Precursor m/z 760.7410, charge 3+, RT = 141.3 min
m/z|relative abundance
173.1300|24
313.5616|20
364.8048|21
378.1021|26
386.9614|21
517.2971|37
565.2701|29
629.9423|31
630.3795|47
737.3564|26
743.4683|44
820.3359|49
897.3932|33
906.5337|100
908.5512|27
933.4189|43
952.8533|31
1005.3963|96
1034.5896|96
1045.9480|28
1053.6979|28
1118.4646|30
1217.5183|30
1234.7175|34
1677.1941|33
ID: TTGSTENEILTVQYLLEQIK
Match confidence: 90%
Chemical formula: C100H166N24O36 | Matched intensity: 46% | Bonds covered: 8 of 19 | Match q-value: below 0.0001 | Source protein: Endoplasmic reticulum metallopeptidase 1 (Ermp1, Q3UVK0) | Position in protein: 120-139 | Measured neutral mass: 2279.201 Da | Residues the ladder does not order: T1-E8, T11-V12, E17-K20
Marked peaks: 517.2971 is y4, 630.3795 is y5, 743.4683 is y6, 820.3359 is b8, 906.5337 is y7, 933.4189 is b9, 1034.5896 is y8, 1234.7175 is y10

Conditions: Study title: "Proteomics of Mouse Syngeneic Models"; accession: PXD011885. Source organism: Mus musculus. Conditions of this sample: strain: RENCA; tumor type: renal cancer; extract: membrane-enriched fraction. The proteins had been digested by trypsin. Acquired on Q Exactive with HCD.